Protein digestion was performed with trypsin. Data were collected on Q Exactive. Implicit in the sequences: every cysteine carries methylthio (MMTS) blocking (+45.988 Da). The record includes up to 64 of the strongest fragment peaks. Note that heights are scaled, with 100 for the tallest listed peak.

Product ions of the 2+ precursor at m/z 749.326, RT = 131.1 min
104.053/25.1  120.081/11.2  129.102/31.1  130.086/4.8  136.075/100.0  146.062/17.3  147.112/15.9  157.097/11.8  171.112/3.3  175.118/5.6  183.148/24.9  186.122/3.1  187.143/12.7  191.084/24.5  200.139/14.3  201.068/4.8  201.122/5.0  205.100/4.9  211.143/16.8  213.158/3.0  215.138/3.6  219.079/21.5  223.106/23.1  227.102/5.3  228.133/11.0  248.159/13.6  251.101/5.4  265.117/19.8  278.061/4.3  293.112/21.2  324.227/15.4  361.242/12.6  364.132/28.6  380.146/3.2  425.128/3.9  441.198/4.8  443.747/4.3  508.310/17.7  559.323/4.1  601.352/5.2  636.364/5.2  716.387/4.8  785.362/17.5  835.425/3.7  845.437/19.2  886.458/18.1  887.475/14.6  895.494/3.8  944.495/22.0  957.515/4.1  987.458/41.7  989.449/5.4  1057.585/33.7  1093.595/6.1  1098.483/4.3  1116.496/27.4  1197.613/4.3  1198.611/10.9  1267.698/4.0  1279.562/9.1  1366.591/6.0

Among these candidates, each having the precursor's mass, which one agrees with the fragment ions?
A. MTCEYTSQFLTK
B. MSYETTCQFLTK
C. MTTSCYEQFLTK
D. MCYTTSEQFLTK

The peptide is MSYETTCQFLTK (B). The counts of b and y ions that match are 6 for A, 11 for B, 6 for C and 6 for D.

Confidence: 99%
Annotated peaks: 104.053 [imm M], 120.081 [imm F], 129.102 [y1-H2O], 130.086 [y1-NH3], 136.075 [imm Y], 147.112 [y1], 187.143 [LT-CO internal], 191.084 [a2], 201.068 [b2-H2O], 215.138 [LT internal], 219.079 [b2], 223.106 [SY-CO internal], 248.159 [y2], 251.101 [SY internal], 265.117 [YE-CO internal], 278.061 [CQ internal], 293.112 [YE internal], 361.242 [y3], 364.132 [b3-H2O], 380.146 [SYE internal], 425.128 [CQF internal], 508.310 [y4], 636.364 [y5], 785.362 [y6], 987.458 [y8], 1098.483 [y9-H2O], 1116.496 [y9], 1279.562 [y10], 1366.591 [y11]